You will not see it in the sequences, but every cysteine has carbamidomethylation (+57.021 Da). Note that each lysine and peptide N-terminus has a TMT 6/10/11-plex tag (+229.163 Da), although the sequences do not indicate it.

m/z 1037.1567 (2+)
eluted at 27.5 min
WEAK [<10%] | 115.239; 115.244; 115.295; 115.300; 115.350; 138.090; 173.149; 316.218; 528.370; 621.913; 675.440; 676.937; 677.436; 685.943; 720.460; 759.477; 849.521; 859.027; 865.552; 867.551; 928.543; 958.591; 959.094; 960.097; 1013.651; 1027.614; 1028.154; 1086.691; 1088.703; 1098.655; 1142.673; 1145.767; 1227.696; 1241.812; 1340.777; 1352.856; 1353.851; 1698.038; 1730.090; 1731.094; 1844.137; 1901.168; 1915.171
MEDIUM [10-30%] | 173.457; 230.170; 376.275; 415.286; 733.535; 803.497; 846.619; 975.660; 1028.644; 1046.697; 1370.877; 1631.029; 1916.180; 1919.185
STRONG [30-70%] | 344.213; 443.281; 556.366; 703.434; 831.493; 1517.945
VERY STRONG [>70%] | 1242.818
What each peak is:
376.275 → y1 +K
733.535 → y2 +K
846.619 → y3 +L
975.660 → y4 +E
1046.697 → y5 +A
1145.767 → y6 +V
1242.818 → y7 +P
621.913 → y7++
1370.877 → y8 +Q
685.943 → y8++
1517.945 → y9 +F
759.477 → y9++
1631.029 → y10 +I
1730.090 → y11 +V
865.552 → y11++
344.213 → b1 +N
443.281 → b2 +V
556.366 → b3 +I
703.434 → b4 +F
831.493 → b5 +Q
928.543 → b6 +P
1027.614 → b7 +V
1098.655 → b8 +A
1227.696 → b9 +E
1340.777 → b10 +L
1698.038 → b11 +K
849.521 → b11++
1352.856 → y8-H2O
1353.851 → y8-NH3
676.937 → y8-H2O++
316.218 → a1
415.286 → a2
528.370 → a3
675.440 → a4
803.497 → a5
1028.154 → p-H2O++
1028.644 → p-NH3++
867.551 → internal PVAELK
230.170 → cleaved tag
677.436 → y8-H2O++ 13C
1731.094 → y11 13C
Candidates: {"NVIFQPVAELKK": "99%"}
PTMs: only the fixed ones; Formula: C89[13C]12H168N19[15N]3O23; Precursor mass error: +1.1 ppm; Backbone bonds with an ion: 11 of 11; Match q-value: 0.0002; Protein match: ATP-dependent 6-phosphofructokinase, platelet type (PFKP, Q01813); Location: 726-737; Taxon: Homo sapiens; Neutral mass: 2072.299 Da

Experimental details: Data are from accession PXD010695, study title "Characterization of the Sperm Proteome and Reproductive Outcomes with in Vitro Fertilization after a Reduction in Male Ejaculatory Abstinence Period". Derived from Homo sapiens. Sample details: material: sperm from semen; clinical group: normal. For digestion, trypsin was used. For these measurements the instrument was Orbitrap Fusion and fragmentation was done by HCD.